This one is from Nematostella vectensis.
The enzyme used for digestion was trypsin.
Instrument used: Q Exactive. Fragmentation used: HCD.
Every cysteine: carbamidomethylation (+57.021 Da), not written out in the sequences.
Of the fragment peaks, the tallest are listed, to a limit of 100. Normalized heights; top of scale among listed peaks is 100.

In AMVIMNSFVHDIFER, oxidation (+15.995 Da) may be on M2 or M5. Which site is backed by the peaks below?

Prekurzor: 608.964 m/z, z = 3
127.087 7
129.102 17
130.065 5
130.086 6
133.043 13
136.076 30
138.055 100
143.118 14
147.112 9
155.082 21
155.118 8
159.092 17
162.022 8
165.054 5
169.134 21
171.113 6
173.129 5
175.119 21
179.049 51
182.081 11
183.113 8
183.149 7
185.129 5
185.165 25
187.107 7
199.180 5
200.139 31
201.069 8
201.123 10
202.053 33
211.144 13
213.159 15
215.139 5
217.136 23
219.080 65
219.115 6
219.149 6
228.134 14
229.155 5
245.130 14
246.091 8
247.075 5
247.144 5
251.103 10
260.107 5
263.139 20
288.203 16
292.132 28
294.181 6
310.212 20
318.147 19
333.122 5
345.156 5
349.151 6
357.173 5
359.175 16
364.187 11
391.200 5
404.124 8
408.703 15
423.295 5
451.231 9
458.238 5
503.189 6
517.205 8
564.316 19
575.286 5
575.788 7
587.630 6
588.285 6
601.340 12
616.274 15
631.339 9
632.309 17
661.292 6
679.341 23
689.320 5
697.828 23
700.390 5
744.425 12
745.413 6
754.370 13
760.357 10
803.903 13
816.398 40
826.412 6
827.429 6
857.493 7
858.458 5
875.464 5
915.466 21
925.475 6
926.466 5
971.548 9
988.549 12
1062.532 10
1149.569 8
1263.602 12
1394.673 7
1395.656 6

The answer is M2, corresponding to AM[+15.9949]VIMNSFVHDIFER. When tested against b2 at 219.080, b3 at 318.147 and y11++ at 697.828, the placement at M2 holds and the placement at M5 does not.

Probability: 99%
Identified fragments: 175.119 y1 +R, 451.231 y3 +FE, 564.316 y4 +I, 679.341 y5 +D, 816.398 y6 +H, 408.703 y6++, 915.466 y7 +V, 458.238 y7++, 1062.532 y8 +F, 1149.569 y9 +S, 575.286 y9++, 1263.602 y10 +N, 632.309 y10++, 697.828 y11++ +M, 754.370 y12++ +I, 803.903 y13++ +V, 219.080 b2 +AM[+15.9949], 318.147 b3 +V, 689.320 y11-NH3++, 155.082 b2-CH4SO, 201.069 b2-H2O, 587.630 parent-CH4SO+++, 333.122 internal MNS, 349.151 internal NSF, 359.175 internal IMN, 575.788 y9++ isotope